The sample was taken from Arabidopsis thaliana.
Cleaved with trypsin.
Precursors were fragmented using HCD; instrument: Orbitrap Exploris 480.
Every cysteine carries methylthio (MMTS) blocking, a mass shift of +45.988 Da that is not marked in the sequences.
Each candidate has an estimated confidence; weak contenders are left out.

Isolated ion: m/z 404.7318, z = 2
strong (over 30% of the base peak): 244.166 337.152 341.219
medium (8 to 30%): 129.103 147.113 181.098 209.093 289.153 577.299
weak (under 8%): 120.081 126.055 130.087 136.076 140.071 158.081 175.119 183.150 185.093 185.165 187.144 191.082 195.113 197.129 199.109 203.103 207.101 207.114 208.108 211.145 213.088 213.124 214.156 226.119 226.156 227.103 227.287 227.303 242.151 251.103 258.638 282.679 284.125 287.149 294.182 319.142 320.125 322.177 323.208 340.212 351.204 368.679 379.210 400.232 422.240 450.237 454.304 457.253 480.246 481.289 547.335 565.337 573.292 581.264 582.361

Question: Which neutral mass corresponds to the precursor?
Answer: The m/z less the proton mass (1.00728), all multiplied by 2, is 807.449 Da.

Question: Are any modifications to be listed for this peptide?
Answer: Nope.

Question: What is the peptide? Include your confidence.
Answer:
1. EPQLPPK [99%]

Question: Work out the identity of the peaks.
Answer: 147.113: y_1 +K, 244.166: y_2 +P, 341.219: y_3 +P, 454.304: y_4 +L, 582.361: y_5 +Q, 340.212: y_6 2+ +P, 227.103: b_2 +EP, 129.103: y_1-H2O, 130.087: y_1-NH3, 226.156: y_2-H2O, 323.208: y_3-H2O, 565.337: y_5-NH3, 209.093: b_2-H2O, 337.152: b_3-H2O, 450.237: b_4-H2O, 199.109: a_2, 183.150: int(LP-CO), 195.113: int(PP), 211.145: int(LP), 214.156: int(QL-CO), 226.119: int(PQ), 242.151: int(QL)

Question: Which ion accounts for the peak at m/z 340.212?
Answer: The m/z 340.212 peak is y_6 2+, meaning the last 6 residues (PQLPPK), charge 2+.

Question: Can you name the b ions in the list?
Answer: b2.

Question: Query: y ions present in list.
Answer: y1, y2, y3, y4, y5 and y6.

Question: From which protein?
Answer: Dihydrolipoyllysine-residue succinyltransferase component of 2-oxoglutarate dehydrogenase complex 1, mitochondrial (At5g55070, Q9FLQ4), residues 226 to 232; it is shared, with other genes numbering 7.